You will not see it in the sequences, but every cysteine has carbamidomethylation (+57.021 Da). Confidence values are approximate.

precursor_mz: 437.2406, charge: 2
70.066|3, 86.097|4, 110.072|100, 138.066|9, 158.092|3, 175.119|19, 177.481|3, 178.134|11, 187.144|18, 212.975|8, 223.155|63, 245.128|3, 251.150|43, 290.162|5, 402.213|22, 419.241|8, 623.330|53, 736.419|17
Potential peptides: {"HLGFPFR": "99%"}
Formula: C43H60N12O8 | Error: +1.1 ppm | Cleavages seen: 4 of 6 | Measured neutral mass: 872.467 Da | Residues whose order the peaks leave open: G3-F4, P5-F6
Fragment assignments: imm P (70.066) | imm L/I (86.097) | imm H (110.072) | y1-NH3 (158.092) | y1 (175.119) | a2 (223.155) | int FP (245.128) | b2 (251.150) | b3-H2O (290.162) | y3-NH3 (402.213) | y3 (419.241) | y5 (623.330) | y6 (736.419)

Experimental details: The sample is from Microbacterium sp. The protease here was trypsin. Acquired on Q Exactive HF.